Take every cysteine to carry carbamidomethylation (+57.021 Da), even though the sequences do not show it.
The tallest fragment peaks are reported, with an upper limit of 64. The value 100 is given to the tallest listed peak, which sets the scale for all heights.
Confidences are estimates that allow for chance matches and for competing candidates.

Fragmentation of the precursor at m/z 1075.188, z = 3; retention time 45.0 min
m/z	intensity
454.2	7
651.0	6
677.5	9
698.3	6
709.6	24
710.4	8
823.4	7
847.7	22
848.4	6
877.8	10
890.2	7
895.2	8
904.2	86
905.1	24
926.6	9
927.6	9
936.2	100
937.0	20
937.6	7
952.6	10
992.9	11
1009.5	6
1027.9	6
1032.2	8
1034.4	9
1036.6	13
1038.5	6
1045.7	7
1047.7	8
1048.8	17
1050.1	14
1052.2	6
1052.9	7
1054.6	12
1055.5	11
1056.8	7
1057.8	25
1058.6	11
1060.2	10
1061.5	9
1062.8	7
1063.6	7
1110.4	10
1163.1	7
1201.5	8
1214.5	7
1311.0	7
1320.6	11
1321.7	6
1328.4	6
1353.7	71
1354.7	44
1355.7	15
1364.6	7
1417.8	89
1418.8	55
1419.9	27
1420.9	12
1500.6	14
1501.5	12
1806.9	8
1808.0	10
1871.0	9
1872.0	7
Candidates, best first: unknown

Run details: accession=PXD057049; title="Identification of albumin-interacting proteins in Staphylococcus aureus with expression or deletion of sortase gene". Sample origin: Staphylococcus aureus. The sample: genotype: srtA deletion; treatment: albumin bait; extract: albumin pull-down. Peptides were generated by digestion with trypsin. Fragment spectra were generated by CID and measured on LTQ Orbitrap Elite. Fragment tolerance: 0.5 m/z.